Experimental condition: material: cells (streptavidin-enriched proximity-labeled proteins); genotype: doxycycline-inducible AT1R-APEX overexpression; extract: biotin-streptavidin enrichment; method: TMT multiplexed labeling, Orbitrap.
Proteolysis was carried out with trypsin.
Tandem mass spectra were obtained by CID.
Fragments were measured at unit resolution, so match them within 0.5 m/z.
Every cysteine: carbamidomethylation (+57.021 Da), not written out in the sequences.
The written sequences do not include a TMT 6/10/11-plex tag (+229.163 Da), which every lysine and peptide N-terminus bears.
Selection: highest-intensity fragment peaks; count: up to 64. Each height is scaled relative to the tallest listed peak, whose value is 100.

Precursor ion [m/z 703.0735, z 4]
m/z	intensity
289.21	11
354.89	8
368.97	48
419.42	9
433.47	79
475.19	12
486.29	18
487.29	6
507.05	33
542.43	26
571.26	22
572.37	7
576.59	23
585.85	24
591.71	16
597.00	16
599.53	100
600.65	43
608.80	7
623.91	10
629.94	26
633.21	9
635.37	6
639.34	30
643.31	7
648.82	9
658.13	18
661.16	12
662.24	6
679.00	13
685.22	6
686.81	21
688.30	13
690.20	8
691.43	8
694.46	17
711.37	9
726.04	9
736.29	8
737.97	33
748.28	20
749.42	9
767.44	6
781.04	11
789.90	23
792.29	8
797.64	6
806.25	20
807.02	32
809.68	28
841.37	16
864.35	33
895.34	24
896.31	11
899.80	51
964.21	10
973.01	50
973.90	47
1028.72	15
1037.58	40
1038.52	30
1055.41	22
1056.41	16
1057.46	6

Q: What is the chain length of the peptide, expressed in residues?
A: Its length is 23 residues.

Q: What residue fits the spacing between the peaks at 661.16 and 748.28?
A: They sit 87.12 apart, and that matches serine (S) (residue mass 87.03).

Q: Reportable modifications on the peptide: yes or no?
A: The answer is no.

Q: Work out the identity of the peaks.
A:
y2	289.21
y4	475.19
y5	661.16
y6	748.28
y7	895.34
y8	1055.41
y9(2+)	597.00
y13(2+)	806.25
y14(2+)	864.35
y15(2+)	899.80
y16(2+)	973.01
y17(2+)	1037.58
y18(3+)	737.97
b4	486.29
b5	599.53
b6	736.29
b6(2+)	368.97
b7(2+)	433.47
b8(2+)	507.05
b9(2+)	542.43
b13(2+)	781.04
b14(2+)	809.68
b15(3+)	585.85
b16(3+)	639.34
b17(3+)	688.30
b21(3+)	841.37
b4+i	487.29
b5+i	600.65
y5+i	662.24
y6+i	749.42
y7+i	896.31
y8+i	1056.41

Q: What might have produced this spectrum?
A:
#1 AAGGLHEFADSQFGHCFSWGENR [confident, 99%]